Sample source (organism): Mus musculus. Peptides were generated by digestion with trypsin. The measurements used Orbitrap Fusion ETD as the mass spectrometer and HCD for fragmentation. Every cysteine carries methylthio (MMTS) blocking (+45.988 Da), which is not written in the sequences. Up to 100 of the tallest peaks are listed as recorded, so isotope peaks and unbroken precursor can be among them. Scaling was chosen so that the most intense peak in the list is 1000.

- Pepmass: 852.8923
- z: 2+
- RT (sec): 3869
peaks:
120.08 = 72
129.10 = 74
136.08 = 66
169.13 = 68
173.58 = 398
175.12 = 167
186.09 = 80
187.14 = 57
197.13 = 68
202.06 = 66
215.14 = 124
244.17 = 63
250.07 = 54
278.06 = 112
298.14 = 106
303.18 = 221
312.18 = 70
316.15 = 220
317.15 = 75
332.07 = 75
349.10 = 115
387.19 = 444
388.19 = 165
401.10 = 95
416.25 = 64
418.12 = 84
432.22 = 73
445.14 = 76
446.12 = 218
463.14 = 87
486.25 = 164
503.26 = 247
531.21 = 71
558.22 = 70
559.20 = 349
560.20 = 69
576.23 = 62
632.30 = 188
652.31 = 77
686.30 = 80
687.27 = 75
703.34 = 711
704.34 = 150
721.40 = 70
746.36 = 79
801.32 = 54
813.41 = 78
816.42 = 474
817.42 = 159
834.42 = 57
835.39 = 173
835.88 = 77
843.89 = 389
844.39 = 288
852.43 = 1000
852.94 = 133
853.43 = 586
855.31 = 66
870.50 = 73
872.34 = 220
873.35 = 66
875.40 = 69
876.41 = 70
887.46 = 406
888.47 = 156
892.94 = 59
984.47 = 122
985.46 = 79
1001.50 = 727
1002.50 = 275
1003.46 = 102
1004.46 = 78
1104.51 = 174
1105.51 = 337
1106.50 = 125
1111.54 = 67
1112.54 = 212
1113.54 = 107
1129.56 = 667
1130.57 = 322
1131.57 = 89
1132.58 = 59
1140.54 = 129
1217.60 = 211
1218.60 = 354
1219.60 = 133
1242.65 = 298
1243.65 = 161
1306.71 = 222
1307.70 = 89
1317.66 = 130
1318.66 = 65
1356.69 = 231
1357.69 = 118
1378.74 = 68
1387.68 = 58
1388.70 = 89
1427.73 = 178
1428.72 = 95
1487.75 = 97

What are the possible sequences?
QCANLQNAIAEAEQR
Certainty: very high
Next best: none found

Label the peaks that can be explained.
y1: 175.12
int. AN: 186.09
a2: 250.07
b2: 278.06
y2: 303.18
b3-NH3: 332.07
b3: 349.10
y3: 432.22
b4-H2O: 445.14
b4-NH3: 446.12
b4: 463.14
y4: 503.26
b5-H2O: 558.22
b5-NH3: 559.20
b5-NH3 M+1: 560.20
b5: 576.23
y5: 632.30
b6-NH3: 687.27
y6: 703.34
y6 M+1: 704.34
y7: 816.42
y7 M+1: 817.42
prec-H2O++: 843.89
prec-H2O++ M+1: 844.39
b8-NH3: 872.34
b8-NH3 M+1: 873.35
y8: 887.46
y8 M+1: 888.47
y9-NH3: 984.47
y9: 1001.50
y9 M+1: 1002.50
y10-H2O: 1111.54
y10-NH3: 1112.54
y10-NH3 M+1: 1113.54
y10: 1129.56
y10 M+1: 1130.57
y10 M+2: 1131.57
y10 M+3: 1132.58
y11: 1242.65
y11 M+1: 1243.65
y12: 1356.69
y12 M+1: 1357.69
y13: 1427.73

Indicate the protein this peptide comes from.
Keratin, type II cytoskeletal 5 (Krt5, Q922U2), residues 400 to 414.

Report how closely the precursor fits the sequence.
theoretical_mz=852.8932; error=-1.1 ppm.

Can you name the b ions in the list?
b2, b3, b4 and b5.